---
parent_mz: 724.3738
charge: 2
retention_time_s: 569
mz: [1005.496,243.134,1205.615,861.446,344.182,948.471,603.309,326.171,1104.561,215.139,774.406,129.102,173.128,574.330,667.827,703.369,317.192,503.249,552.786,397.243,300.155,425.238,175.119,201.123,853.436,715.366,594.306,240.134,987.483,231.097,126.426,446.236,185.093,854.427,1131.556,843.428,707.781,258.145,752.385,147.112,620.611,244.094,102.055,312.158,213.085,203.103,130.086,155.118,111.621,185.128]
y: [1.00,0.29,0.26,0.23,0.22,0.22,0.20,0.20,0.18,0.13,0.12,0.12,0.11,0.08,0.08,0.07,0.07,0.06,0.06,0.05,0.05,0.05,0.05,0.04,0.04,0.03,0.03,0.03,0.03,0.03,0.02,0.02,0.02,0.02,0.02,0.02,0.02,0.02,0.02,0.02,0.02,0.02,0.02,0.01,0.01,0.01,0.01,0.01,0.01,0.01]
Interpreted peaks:
imm(E) 102.06
internal-TV-CO 173.13
y1 175.12
internal-TV 201.12
internal-ET-CO 203.10
internal-ET-H2O 213.09
a2 215.14
internal-ET 231.10
internal-EK-H2O 240.13
b2 243.13
internal-EK 258.15
y3 317.19
b3-H2O 326.17
b3 344.18
b4-H2O 425.24
y4 446.24
y10 2+ 503.25
y11 2+ 552.79
y5 574.33
y12-H2O 2+ 594.31
y12 2+ 603.31
y13 2+ 667.83
y6 703.37
p-H2O 2+ 715.37
y7 774.41
y8-H2O 843.43
y8 861.45
y9 948.47
y10-H2O 987.48
y10 1005.50
y11 1104.56
b11 1131.56
y12 1205.62
Candidate peptides: {"LETVGSSAEKEAAR": "99%"}
Mods: none
Formula: C59H102N18O24
Monoisotopic mass: 1446.7314 Da
Mass error: +1.1 ppm
Share of listed intensity explained: 90%
Residues whose order the peaks leave open: none

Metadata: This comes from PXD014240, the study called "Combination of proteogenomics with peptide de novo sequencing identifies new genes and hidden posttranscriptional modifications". The origin of the sample is Sordaria macrospora. The sample: strain: R19027 (wild type); genotype: wild type; genome: PRJNA391581; material: mycelium; time: 7 days; medium: BMM liquid medium; method: trypsin digestion, pH 8. Digestion of the proteins employed trypsin.